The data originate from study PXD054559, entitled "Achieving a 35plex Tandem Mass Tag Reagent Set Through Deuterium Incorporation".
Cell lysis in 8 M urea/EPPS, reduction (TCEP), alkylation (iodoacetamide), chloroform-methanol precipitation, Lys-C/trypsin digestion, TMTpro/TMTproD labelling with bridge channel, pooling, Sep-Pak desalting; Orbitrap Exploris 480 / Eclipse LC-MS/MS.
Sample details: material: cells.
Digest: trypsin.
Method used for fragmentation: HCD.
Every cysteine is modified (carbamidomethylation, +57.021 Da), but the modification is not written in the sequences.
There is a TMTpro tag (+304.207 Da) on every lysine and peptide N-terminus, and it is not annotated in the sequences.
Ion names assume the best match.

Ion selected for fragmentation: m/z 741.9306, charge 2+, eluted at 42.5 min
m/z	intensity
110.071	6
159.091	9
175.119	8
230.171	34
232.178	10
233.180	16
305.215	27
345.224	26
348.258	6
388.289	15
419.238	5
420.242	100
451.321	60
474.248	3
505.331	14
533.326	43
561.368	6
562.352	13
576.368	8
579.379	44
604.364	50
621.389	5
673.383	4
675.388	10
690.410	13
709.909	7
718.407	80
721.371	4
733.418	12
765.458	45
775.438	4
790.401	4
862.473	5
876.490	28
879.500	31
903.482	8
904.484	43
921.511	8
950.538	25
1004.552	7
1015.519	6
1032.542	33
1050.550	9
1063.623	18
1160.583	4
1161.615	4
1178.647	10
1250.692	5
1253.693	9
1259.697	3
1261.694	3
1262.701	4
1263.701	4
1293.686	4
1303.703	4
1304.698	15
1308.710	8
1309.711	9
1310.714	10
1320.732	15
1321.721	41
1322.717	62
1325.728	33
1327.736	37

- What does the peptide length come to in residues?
  Number of residues: 7.

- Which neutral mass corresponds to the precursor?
  By the relation M = (m/z − 1.00728) × 2, M is 1481.847 Da.

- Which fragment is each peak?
  451.321	y1
579.379	y2
765.458	y3
879.500	y4
950.538	y5
1063.623	y6
420.242	b1
533.326	b2
604.364	b3
718.407	b4
904.484	b5
1032.542	b6
561.368	y2-H2O
562.352	y2-NH3
862.473	y4-NH3
1015.519	b6-NH3
505.331	a2
576.368	a3
690.410	a4
876.490	a5
1004.552	a6
733.418	p-NH3(2+)
159.091	imm. W
305.215	cleaved tag

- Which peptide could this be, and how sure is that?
  DIANWQK
Conf.: very high, 99%

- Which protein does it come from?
  Pre-mRNA-processing factor 6 (PRPF6, O94906), residues 918 to 924.

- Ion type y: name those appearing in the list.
  y1, y2, y3, y4, y5 and y6.